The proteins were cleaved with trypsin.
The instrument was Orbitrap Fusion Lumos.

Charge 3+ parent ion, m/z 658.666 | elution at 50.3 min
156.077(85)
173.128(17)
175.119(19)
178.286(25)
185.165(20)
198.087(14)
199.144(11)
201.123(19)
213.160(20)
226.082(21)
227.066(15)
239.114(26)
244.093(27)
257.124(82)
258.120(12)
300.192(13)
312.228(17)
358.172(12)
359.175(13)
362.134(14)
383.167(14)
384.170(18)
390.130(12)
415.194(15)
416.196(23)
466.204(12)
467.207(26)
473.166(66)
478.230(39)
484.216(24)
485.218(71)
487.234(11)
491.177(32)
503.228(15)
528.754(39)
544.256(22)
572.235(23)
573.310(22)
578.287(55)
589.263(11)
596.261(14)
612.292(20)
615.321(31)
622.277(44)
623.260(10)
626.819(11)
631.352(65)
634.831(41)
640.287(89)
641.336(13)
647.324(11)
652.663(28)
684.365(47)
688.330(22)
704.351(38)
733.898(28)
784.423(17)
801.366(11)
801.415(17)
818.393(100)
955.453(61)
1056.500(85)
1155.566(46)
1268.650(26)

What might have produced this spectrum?
QDYTVVIVTHNMQQAAR (confidence 99%)

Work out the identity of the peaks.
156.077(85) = ?
173.128(17) = TV-CO internal
175.119(19) = y1
178.286(25) = ?
185.165(20) = VI-CO internal
198.087(14) = ?
199.144(11) = VV internal
201.123(19) = TV internal
213.160(20) = VI internal
226.082(21) = b2-H2O
227.066(15) = b2-NH3
239.114(26) = TH internal
244.093(27) = b2
257.124(82) = QQ internal
258.120(12) = ?
300.192(13) = TVV internal
312.228(17) = VVI internal
358.172(12) = ?
359.175(13) = ?
362.134(14) = ?
383.167(14) = ?
384.170(18) = ?
390.130(12) = b3-NH3
415.194(15) = ?
416.196(23) = ?
466.204(12) = ?
467.207(26) = ?
473.166(66) = ?
478.230(39) = y8++
484.216(24) = ?
485.218(71) = ?
487.234(11) = ?
491.177(32) = b4-NH3
503.228(15) = ?
528.754(39) = y9++
544.256(22) = ?
572.235(23) = ?
573.310(22) = y5
578.287(55) = y10++
589.263(11) = b5-H2O
596.261(14) = ?
612.292(20) = ?
615.321(31) = ?
622.277(44) = ?
623.260(10) = ?
626.819(11) = b11-H2O++
631.352(65) = ?
634.831(41) = y11++
640.287(89) = ?
641.336(13) = ?
647.324(11) = ?
652.663(28) = parent-H2O+++
684.365(47) = y12++
688.330(22) = b6-H2O
704.351(38) = y6
733.898(28) = y13++
784.423(17) = y14++
801.366(11) = y7-NH3
801.415(17) = b7-H2O
818.393(100) = y7
955.453(61) = y8
1056.500(85) = y9
1155.566(46) = y10
1268.650(26) = y11

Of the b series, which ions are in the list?
b2.

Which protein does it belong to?
Phosphate import ATP-binding protein PstB (pstB, P0AAH2), residues 201 to 217.

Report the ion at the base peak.
Peak m/z 818.393 -> y7: the last 7 residues (NMQQAAR), charge 1+.

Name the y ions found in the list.
y1, y5, y6, y7, y8, y9, y10, y11, y12, y13 and y14.